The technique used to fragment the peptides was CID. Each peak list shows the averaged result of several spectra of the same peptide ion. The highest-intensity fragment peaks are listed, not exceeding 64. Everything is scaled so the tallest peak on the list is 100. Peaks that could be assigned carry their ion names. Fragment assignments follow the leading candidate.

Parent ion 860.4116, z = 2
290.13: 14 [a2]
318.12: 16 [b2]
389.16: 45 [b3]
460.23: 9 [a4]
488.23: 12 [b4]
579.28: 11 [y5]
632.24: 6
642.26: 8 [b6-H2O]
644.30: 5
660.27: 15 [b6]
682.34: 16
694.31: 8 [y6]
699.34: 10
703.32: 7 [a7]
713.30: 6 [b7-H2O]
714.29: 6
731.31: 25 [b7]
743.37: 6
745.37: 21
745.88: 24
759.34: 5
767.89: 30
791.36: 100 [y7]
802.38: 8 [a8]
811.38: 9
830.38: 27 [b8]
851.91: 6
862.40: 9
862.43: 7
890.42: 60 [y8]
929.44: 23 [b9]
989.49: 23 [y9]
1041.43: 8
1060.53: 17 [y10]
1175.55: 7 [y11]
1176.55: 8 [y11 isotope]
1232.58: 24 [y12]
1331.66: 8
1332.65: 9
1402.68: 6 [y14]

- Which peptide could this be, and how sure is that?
  MWAVGDAVVPDGFEAR
Estimated confidence: almost certain, 99%